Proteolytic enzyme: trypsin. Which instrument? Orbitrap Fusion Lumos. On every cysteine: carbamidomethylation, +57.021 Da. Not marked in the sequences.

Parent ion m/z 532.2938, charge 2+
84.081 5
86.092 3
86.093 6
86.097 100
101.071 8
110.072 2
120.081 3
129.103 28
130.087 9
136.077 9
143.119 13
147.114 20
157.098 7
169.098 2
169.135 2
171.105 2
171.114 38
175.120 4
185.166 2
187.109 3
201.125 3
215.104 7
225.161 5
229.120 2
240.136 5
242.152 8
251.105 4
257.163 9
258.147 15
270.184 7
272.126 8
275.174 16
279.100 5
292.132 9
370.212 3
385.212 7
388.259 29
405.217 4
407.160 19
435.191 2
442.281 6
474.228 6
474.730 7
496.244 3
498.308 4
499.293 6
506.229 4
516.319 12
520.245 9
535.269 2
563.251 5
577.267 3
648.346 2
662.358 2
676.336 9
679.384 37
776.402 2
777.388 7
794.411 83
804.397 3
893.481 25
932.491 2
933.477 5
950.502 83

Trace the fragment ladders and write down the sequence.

For the precursor at m/z 532.2938 in charge state 2+, the neutral mass is 1062.573 Da.

Beginning at water plus a proton (19.018), read the y ions from the C-terminus:
y1 147.114: +128.096 = K
y2 275.174: +128.060 = Q
y3 388.259: +113.085 = L/I
y4 516.319: +128.060 = Q
y5 679.384: +163.065 = Y
y6 794.411: +115.027 = D
y7 893.481: +99.070 = V
y8 950.502: +57.021 = G
Last y -> MH+ (whole peptide): 113.08 = L/I

From the N-terminus, the b series, with one proton (1.007) as its origin:
b2 171.114: +170.107 = a gap (could be A + V, or G + L/I, in either order)
b3 270.184: +99.070 = V
b4 385.212: +115.028 = D
b6 676.336: +291.124 = a gap (could be Q + Y, in either order)
How far from the last b ion to MH+ minus water? 369.23 = an unresolved gap

The spectrum matches LGVDYQLQK, whose calculated mass is 1062.571 Da. The ladders do not distinguish L from I.

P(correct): 99%
Assigned peaks:
ion	m/z
Imm-L/I	86.097
y8	950.502
y6	794.411
b2	171.114
y5	679.384
y3	388.259
y1-H2O	129.103
y7	893.481
y1	147.114
int. DYQ	407.160
y2	275.174
y2-NH3	258.147
a2	143.119
y4	516.319
y2-H2O	257.163
y1-NH3	130.087
Imm-Y	136.077
int. YQ	292.132
b6	676.336
int. DYQL	520.245
int. QL	242.152
Imm-Q	101.071
int. GVD	272.126
b4	385.212
y6-NH3	777.388
int. VD	215.104
int. GV	157.098
b3	270.184
y4-NH3	499.293
int. DY	279.100
y8-NH3	933.477
Imm-K-NH3	84.081
int. DY-CO	251.105
y4-H2O	498.308
int. YQL	405.217
int. VDYQ	506.229
int. VD-CO	187.109
int. QLQ	370.212
y6-H2O	776.402
int. GVDY	435.191
y5-NH3	662.358
y8-H2O	932.491